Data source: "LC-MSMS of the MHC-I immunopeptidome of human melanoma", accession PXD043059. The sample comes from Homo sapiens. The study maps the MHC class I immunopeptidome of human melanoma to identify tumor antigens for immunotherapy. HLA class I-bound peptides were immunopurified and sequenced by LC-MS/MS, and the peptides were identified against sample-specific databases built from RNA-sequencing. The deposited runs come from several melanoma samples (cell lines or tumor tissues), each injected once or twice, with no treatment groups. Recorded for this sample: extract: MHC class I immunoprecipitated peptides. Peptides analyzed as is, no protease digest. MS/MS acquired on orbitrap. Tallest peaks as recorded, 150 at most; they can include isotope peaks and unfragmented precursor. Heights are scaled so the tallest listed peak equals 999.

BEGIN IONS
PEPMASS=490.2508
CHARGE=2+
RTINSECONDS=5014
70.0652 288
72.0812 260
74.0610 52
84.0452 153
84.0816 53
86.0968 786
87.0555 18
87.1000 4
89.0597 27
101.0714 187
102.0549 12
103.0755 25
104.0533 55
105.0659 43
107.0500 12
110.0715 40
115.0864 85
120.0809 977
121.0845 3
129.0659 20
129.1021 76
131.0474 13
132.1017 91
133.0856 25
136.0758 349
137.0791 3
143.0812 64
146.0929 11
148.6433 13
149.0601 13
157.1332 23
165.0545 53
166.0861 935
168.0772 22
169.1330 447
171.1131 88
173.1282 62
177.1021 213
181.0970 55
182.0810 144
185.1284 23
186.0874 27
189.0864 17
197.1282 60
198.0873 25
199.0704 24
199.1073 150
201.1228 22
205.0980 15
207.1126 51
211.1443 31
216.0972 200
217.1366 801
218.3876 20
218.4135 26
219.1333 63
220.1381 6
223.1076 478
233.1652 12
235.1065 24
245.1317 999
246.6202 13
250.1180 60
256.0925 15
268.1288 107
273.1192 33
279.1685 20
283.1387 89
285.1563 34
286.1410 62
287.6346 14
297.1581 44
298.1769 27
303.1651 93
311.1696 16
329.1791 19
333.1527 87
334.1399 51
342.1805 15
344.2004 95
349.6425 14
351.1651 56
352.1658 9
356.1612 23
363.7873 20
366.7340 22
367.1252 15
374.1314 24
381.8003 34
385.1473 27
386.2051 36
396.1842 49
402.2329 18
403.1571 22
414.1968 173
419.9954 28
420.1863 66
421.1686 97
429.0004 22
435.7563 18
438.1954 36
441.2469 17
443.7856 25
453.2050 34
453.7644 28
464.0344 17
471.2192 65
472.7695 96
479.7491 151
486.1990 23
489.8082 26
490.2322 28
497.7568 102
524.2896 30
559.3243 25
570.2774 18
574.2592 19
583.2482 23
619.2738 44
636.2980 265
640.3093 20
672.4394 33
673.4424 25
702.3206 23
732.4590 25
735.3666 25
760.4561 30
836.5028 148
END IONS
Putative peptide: LMVPTSQGF, 99%
PTMs: none | Chemical formula: C44H70N10O13S | Error: +2.6 ppm | Neutral mass: 978.487 Da
Fragment assignments: 70.0652 = immonium P, 72.0812 = immonium V, 74.0610 = immonium T, 84.0452 = immonium Q-NH3, 86.0968 = immonium L/I, 87.1000 = immonium L/I isotope, 101.0714 = immonium Q, 104.0533 = immonium M, 120.0809 = immonium F, 121.0845 = immonium F isotope, 166.0861 = y1, 169.1330 = internal-VP-CO, 171.1131 = internal-PT-CO, 181.0970 = internal-PT-H2O, 186.0874 = internal-QG, 189.0864 = internal-TS, 197.1282 = internal-VP, 198.0873 = internal-SQ-H2O, 199.1073 = internal-PT, 205.0980 = y2-H2O, 216.0972 = internal-SQ, 217.1366 = a2, 223.1076 = y2, 245.1317 = b2, 268.1288 = internal-PTS-H2O, 273.1192 = internal-SQG, 286.1410 = internal-PTS, 298.1769 = internal-VPT, 333.1527 = y3-H2O, 334.1399 = y3-NH3, 344.2004 = b3, 351.1651 = y3, 352.1658 = y3 isotope, 414.1968 = internal-PTSQ, 420.1863 = y4-H2O, 421.1686 = y4-NH3, 438.1954 = y4, 471.2192 = internal-PTSQG, 524.2896 = b5-H2O, 619.2738 = y6-NH3, 636.2980 = y6, 735.3666 = y7